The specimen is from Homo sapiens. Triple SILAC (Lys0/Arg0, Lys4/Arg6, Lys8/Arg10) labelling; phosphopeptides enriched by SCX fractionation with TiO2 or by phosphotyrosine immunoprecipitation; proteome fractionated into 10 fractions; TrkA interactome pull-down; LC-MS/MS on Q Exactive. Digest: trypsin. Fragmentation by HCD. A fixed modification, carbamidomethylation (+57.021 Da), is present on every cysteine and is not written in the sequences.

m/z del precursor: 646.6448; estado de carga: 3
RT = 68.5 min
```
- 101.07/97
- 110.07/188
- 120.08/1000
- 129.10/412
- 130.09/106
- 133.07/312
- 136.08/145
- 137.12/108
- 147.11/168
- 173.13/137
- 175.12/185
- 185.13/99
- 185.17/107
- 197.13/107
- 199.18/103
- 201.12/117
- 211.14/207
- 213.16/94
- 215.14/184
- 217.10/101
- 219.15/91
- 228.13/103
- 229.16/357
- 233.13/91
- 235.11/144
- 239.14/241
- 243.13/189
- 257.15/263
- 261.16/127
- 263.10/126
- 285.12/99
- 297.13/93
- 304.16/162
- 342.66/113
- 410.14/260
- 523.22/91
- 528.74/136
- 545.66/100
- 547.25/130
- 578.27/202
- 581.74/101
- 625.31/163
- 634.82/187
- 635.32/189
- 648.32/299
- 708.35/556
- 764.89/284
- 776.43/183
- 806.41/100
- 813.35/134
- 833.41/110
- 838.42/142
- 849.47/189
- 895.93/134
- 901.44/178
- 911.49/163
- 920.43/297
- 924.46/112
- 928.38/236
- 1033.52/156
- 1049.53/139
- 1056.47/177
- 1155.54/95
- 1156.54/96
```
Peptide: FDM(+15.99)IFIVKDEHNEER - high, 99%
Elemental formula: C85H128N22O28S | Theoretical neutral mass: 1936.8989 Da | Precursor mass error: +7.0 ppm | Intensity explained: 48% | Bonds covered: 13 of 14 | From protein: DNA replication licensing factor MCM5 (MCM5, P33992) | Location: 514-528 | Species: Homo sapiens
Peak annotations:
110.07,imm H
120.08,imm F
175.12,y1
185.17,int. IV-CO
213.16,int. IV
235.11,a2
261.16,int. IF
263.10,b2
304.16,y2
342.66,y5++
410.14,b3
523.22,b4
528.74,y8++
547.25,y4
578.27,y9++
625.31,parent-CH4SO+++
634.82,y10++
635.32,y10++ 13C
708.35,y11++
764.89,y12++
806.41,y13-CH4SO++
813.35,y6
838.42,y13++
895.93,y14++
928.38,y7
1056.47,y8
1155.54,y9
1156.54,y9 13C